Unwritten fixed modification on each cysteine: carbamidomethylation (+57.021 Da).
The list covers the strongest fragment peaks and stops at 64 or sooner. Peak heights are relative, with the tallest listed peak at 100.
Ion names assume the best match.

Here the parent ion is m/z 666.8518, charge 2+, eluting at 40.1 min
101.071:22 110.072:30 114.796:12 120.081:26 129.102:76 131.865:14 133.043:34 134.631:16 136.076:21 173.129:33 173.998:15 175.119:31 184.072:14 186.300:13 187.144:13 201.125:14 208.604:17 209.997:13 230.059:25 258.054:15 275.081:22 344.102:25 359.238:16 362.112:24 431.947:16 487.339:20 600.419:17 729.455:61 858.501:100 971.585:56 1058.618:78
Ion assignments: 133.043 -> a1 | 173.129 -> internal SL-CO | 175.119 -> y1 | 201.125 -> internal SL | 258.054 -> b2-NH3 | 275.081 -> b2 | 344.102 -> b3-H2O | 359.238 -> y3 | 362.112 -> b3 | 487.339 -> y4 | 600.419 -> y5 | 729.455 -> y6 | 858.501 -> y7 | 971.585 -> y8 | 1058.618 -> y9
Plausible peptides:
#1 CNSLEEIKALR, very high, 99%
Mods: only the fixed ones | Formula: C55H97N17O19S | Calculated mass: 1331.6867 Da | Backbone bonds with an ion: 8 of 10 | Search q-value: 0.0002 | Protein match: Spectrin alpha chain, non-erythrocytic 1 (SPTAN1, Q13813) | Measured neutral mass: 1331.689 Da

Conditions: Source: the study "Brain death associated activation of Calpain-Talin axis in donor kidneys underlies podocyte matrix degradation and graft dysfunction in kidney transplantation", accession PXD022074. Organism: Homo sapiens. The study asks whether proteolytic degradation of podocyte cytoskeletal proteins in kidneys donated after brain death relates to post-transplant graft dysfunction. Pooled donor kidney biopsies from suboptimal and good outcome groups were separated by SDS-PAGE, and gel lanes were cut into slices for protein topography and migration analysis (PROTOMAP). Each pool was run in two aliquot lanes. Recorded for this sample: run type: fraction series; material: kidney cortex biopsy, pooled; fraction: gel slice 04. The enzyme used for digestion was trypsin. The measurements were made on Q Exactive HF.